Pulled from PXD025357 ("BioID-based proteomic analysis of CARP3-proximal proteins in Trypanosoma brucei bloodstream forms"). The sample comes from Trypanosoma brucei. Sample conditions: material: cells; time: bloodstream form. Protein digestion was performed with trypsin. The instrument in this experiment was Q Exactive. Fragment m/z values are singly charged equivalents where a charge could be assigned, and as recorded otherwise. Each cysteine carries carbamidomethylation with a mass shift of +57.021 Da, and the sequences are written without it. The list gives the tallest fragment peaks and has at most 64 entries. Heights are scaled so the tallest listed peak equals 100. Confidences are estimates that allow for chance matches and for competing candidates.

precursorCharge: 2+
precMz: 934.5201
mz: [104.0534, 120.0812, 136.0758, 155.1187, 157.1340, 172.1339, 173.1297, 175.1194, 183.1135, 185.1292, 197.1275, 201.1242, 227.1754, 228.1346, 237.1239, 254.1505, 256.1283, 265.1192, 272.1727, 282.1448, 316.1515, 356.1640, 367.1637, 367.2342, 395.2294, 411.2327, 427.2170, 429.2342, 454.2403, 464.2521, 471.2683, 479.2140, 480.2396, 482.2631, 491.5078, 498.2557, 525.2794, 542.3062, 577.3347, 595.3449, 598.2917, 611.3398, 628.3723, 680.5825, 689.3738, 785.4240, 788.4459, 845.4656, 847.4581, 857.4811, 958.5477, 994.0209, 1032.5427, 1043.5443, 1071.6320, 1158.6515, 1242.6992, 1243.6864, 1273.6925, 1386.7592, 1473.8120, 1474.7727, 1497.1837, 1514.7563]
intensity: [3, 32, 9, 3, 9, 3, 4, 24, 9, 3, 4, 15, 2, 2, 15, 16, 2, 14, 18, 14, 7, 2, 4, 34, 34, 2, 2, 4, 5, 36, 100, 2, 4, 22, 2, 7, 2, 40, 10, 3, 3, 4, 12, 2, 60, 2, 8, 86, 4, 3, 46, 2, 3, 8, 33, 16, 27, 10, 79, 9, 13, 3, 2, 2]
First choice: [Gln->pyro-Glu]-QVAISLDSLLGVFAPAQR, probability 0.99
Chemical formula: C85H138N22O25
Monoisotopic mass: 1867.0203 Da
Precursor mass error: +2.8 ppm
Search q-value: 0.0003
Labelled peaks:
175.1194,y1+ +R
471.2683,y4+ +PAQ
542.3062,y5+ +A
689.3738,y6+ +F
788.4459,y7+ +V
845.4656,y8+ +G
958.5477,y9+ +L
1071.6320,y10+ +L
1273.6925,y12+ +DS
1473.8120,y14+ +SL
282.1448,b3+ +[Gln->pyro-Glu]-QVA
395.2294,b4+ +I
482.2631,b5+ +S
595.3449,b6+ +L
454.2403,y4-NH3+
525.2794,y5-NH3+
265.1192,b3-NH3+
464.2521,b5-H2O+
577.3347,b6-H2O+
183.1135,a2+
254.1505,a3+
367.2342,a4+
157.1340,internal AI-CO
173.1297,internal IS-CO
185.1292,internal AI
201.1242,internal IS
227.1754,internal LL
316.1515,internal SLD
429.2342,internal ISLD
120.0812,F immonium